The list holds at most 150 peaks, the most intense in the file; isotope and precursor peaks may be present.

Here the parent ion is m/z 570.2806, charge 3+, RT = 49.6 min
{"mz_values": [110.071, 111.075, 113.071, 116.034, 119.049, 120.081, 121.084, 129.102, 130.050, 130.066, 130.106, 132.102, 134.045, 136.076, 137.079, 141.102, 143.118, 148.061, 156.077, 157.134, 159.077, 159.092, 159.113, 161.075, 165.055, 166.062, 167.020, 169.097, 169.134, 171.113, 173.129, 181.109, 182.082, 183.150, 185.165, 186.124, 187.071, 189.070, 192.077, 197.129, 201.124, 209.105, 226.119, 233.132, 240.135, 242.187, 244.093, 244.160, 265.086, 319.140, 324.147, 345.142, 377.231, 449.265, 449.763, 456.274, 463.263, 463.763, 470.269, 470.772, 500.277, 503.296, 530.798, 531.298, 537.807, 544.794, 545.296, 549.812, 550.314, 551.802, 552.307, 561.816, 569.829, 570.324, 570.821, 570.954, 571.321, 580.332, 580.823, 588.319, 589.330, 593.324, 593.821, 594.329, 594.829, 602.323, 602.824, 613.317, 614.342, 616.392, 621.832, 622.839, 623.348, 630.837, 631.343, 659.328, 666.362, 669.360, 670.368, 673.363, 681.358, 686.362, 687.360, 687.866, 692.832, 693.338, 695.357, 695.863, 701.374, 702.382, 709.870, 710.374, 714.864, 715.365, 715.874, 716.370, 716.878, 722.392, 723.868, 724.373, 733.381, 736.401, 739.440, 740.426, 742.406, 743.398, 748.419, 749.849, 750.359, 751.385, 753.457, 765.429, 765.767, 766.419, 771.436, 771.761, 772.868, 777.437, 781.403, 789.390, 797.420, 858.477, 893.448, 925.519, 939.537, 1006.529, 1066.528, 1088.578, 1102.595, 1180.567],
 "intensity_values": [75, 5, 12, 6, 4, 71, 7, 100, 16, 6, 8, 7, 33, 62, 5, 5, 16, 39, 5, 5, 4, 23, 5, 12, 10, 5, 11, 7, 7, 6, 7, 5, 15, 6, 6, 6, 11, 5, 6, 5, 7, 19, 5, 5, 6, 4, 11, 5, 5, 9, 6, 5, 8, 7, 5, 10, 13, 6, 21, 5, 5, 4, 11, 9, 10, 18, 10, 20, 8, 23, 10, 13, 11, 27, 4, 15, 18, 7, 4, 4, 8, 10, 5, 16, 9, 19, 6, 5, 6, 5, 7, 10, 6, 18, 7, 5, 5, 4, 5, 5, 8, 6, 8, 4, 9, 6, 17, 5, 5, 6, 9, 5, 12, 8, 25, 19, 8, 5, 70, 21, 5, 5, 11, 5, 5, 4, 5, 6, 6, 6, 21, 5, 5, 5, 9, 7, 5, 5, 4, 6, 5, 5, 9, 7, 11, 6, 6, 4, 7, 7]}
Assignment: KRAFVHWYVGEGME
Est. probability: 99%
Modified residues: none | Elemental formula: C79H113N21O20S | Monoisotopic mass: 1707.8191 Da | Measured neutral mass: 1707.820 Da | Order not fixed by the main ion series: K1-H6
Assigned peaks: 148.06 -> y1+, 739.44 -> b6+, 925.52 -> b7+, 463.26 -> b7++, 1088.58 -> b8+, 544.79 -> b8++, 594.33 -> b9++, 622.84 -> b10++, 687.36 -> b11++, 715.87 -> b12++, 130.05 -> y1-H2O+, 244.09 -> GEG internal, 110.07 -> imm. H, 120.08 -> imm. F, 136.08 -> imm. Y, 159.09 -> imm. W, 111.08 -> imm. H isotope, 121.08 -> imm. F isotope, 137.08 -> imm. Y isotope, 463.76 -> b7++ isotope, 545.30 -> b8++ isotope, 594.83 -> b9++ isotope, 687.87 -> b11++ isotope, 716.37 -> b12++ isotope, 716.88 -> b12++ 2nd isotope

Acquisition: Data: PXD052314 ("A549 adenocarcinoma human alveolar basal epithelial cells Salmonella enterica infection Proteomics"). Organisms in this study: Escherichia coli and Homo sapiens. Sample details: strain: A549; material: cells. The peptides were not produced by a protease digestion step. Instrument used: Orbitrap Exploris 480. Fragmentation used: HCD.